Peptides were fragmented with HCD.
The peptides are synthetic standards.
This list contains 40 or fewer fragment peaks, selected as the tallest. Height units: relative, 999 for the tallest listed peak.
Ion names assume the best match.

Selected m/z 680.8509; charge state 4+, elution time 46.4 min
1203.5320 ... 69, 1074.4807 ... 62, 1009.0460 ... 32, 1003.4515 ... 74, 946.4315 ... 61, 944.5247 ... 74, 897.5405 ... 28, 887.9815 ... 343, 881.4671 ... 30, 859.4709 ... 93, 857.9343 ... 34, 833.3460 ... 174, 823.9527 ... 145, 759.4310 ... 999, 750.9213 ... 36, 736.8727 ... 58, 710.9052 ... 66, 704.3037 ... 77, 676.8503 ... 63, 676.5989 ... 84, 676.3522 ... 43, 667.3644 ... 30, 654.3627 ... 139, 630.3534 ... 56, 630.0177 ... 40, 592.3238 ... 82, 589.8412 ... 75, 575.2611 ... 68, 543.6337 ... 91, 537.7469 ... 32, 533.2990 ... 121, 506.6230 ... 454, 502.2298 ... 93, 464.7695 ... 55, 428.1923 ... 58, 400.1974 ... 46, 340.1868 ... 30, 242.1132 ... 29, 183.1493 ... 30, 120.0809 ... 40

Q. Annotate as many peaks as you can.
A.
y_9++: 464.7695
y_10++ +H: 533.2990
y_11++ +I: 589.8412
y_12++ +E: 654.3627
y_13++ +L: 710.9052
y_14++ +P: 759.4310
y_14+++: 506.6230
y_15++ +E: 823.9527
y_16++ +A: 859.4709
y_17++ +G: 887.9815
y_17+++: 592.3238
y_18++ +L: 944.5247
y_18+++: 630.0177
y_19++ +E: 1009.0460
b_3 +PSG: 242.1132
b_4 +W: 428.1923
b_5 +F: 575.2611
b_6 +E: 704.3037
b_7 +E: 833.3460
b_8 +L: 946.4315
b_9 +G: 1003.4515
b_10 +A: 1074.4807
b_11 +E: 1203.5320
y_14-NH3++: 750.9213
a_4: 400.1974
p-H2O++++: 676.3522
p-NH3++++: 676.5989
int EPL: 340.1868
immonium F: 120.0809
y_18+++ 13C: 630.3534
p-NH3++++ 13C: 676.8503

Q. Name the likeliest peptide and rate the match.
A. PSGWFEELGAEPLEIHGTLATGPRR, 99%

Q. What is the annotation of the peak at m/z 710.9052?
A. The peak at m/z 710.9052 is y_13++: the last 13 residues (LEIHGTLATGPRR), charge 2+.

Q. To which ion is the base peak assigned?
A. The peak at m/z 759.4310 is the ion y_14++, which here means the last 14 residues (PLEIHGTLATGPRR), charge 2+.

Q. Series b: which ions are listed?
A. b3, b4, b5, b6, b7, b8, b9, b10 and b11.

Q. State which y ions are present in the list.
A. y9, y10, y11, y12, y13, y14, y15, y16, y17, y18 and y19.